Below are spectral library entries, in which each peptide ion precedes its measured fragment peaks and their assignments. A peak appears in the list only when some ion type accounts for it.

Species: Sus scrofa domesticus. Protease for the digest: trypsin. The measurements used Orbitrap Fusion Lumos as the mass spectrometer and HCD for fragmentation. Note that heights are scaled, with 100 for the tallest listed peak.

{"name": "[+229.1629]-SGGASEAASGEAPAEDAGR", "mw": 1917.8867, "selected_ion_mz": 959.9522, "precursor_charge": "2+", "Mz": [303.177, 786.372, 718.357, 230.170, 789.393, 1133.526, 860.428, 589.313, 1201.541, 474.287, 715.335, 1204.561, 175.119, 413.167, 1059.467, 418.205, 431.244, 690.363, 972.441, 502.283, 947.461, 1130.500, 484.202, 1417.607, 950.942, 258.108, 158.092, 240.096, 169.097], "rel": [100, 50, 48, 46, 45, 40, 34, 34, 33, 28, 27, 27, 26, 24, 24, 20, 19, 18, 16, 14, 13, 13, 12, 12, 11, 9, 8, 8, 8], "ann": ["y3", "y8", "b6", "tag ion", "b7", "b11", "b8", "b5", "y13", "a4", "y7", "b12", "y1", "internal PAED", "y11", "y4", "b3", "a6", "y10", "b4", "b9", "y12", "internal PAEDA", "y15", "precursor-H2O++", "internal GEA", "y1-NH3", "internal GEA-H2O", "internal AP"]}
How sure: 99%

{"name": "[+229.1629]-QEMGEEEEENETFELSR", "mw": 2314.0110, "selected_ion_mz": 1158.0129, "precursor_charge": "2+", "Mz": [230.170, 487.272, 358.229, 804.376, 330.234, 175.119, 933.419, 618.313, 459.277, 241.082, 1062.461, 259.092, 1191.503, 375.235, 675.333, 752.393, 249.123, 776.382, 277.118, 370.125, 245.124, 158.092, 187.071, 244.092, 262.151, 120.081, 378.166, 226.082, 388.135, 1124.520, 221.128, 316.114, 590.317, 995.477, 360.156, 327.130, 1034.464, 905.423, 651.346, 881.438, 504.278, 1382.612, 978.454, 1163.506, 1253.567, 345.141], "rel": [100, 62, 45, 40, 37, 32, 29, 26, 25, 23, 23, 22, 20, 20, 17, 15, 15, 14, 14, 13, 13, 13, 13, 12, 12, 11, 11, 10, 10, 10, 9, 9, 9, 9, 9, 9, 8, 8, 8, 7, 7, 7, 7, 6, 6, 6], "ann": ["tag ion", "b2", "b1", "b5", "a1", "y1", "b6", "b3", "a2", "internal EE-H2O", "b7", "internal EE", "b8", "y3", "b4", "y6", "internal TF", "a5", "internal FE", "internal EEE-H2O", "y2-NH3", "y1-NH3", "internal GE", "internal EN", "y2", "immonium F", "internal ETF", "internal EN-H2O", "internal EEE", "y9", "internal TF-CO", "internal GEE", "a3", "y8", "internal ETF-H2O", "internal NET-H2O", "a7", "a6", "y5", "y7", "y4", "y11", "y8-NH3", "a8", "y10", "internal NET"]}
How sure: 99%